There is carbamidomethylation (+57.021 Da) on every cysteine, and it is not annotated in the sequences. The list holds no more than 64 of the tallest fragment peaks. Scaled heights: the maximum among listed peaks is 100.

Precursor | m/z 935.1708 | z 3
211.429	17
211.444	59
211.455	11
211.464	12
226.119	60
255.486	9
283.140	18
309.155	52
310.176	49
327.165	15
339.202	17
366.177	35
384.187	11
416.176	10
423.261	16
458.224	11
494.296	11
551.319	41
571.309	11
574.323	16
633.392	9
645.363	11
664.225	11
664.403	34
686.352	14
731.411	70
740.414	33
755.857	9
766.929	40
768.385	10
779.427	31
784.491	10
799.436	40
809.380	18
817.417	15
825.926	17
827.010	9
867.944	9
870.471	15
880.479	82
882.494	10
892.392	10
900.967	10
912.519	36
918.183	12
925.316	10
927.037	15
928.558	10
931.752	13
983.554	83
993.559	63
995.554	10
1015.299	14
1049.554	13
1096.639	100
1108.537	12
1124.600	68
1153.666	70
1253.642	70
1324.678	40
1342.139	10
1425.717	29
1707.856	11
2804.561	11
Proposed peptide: LPGAPYSIIALGPQTAEMITDLGAIYK, almost certain
Molecular formula: C129H207N29O38S | Matched intensity: 67% | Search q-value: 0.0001 | Protein: Photosystem II assembly lipoprotein Ycf48 (ycf48, P73069) | Organism: Synechocystis sp. | Measured neutral mass: 2802.491 Da
Fragment ions: b11 at 1096.639, b10 at 983.554, y8 at 880.479, b12 at 1153.666, y11 at 1253.642, y10 at 1124.600, y9 at 993.559, internal PQ at 226.119, internal PQT-H2O at 309.155, y2 at 310.176, y5 at 551.319, b8 at 799.436, y12 at 1324.678, b9 at 912.519, y6 at 664.403, y7 at 779.427, y13 at 1425.717, internal GPQ at 283.140, y15^2 at 825.926, b4 at 339.202, internal PYSII at 574.323, y3 at 423.261, y15-NH3^2 at 817.417, internal PQT at 327.165, b7 at 686.352, y4 at 494.296, internal PYSIIA at 645.363, y16 at 1707.856, internal GPQT at 384.187, y14-H2O^2 at 768.385

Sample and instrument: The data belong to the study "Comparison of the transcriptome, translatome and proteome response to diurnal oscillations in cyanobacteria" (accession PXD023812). The specimen is from Synechocystis sp. PCC 6803 substr. GT-I. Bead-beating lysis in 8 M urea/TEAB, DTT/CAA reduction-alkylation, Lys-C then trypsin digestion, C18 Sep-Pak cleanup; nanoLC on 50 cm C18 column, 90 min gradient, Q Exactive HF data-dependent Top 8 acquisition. Conditions of this sample: strain: PCC 6803 substrain GT-I; material: cells; medium: BG-11; setting: turbidostat photobioreactor, artificial day-night light regime, 7% CO2. Digestion protease: trypsin. Fragmentation by HCD; spectra measured on Q Exactive HF.